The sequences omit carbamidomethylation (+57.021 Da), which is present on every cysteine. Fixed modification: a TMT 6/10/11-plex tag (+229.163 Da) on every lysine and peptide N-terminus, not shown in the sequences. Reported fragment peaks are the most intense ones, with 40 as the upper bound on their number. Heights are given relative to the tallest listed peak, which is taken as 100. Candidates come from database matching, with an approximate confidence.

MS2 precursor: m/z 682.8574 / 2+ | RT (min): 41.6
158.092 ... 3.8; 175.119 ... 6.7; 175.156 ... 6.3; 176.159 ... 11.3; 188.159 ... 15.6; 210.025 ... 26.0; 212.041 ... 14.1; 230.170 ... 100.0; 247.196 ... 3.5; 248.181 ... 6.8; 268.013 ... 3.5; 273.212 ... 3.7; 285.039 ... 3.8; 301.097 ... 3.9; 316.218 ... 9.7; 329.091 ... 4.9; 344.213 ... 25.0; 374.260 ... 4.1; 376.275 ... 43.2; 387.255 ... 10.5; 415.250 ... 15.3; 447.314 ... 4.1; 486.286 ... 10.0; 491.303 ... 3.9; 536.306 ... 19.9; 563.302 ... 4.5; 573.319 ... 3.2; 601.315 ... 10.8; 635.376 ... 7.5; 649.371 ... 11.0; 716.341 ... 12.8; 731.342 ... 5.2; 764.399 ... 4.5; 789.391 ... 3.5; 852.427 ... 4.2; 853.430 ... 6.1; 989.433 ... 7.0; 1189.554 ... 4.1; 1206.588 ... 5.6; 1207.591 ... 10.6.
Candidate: NAADDSADK (0.99)
Mods: only the fixed ones | Formula: C50[13C]8H95N13[15N]2O22 | Monoisotopic mass: 1363.6985 Da | Bond coverage: 7 of 8 | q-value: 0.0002 | From protein: Zinc finger protein 217 (ZNF217, O75362) | Location: 605-613 | Species: Homo sapiens | Observed mass: 1363.700 Da | Order taken from the database: S6-A7
Ions assigned:
- y1, 376.275
- y2, 491.303
- y4, 649.371
- y5, 764.399
- b1, 344.213
- b2, 415.250
- b3, 486.286
- b4, 601.315
- b5, 716.341
- b8, 989.433
- a1, 316.218
- a2, 387.255
- a4, 573.319
- intact tag, 230.170

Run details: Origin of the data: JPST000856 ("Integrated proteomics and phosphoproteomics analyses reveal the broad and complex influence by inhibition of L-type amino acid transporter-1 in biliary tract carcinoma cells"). Source organism: Homo sapiens. Conditions of this sample: strain: KKU-213; material: biliary tract cancer cells; extract: whole proteome. Enzyme used for proteolysis: trypsin. The measurements were made on Q Exactive.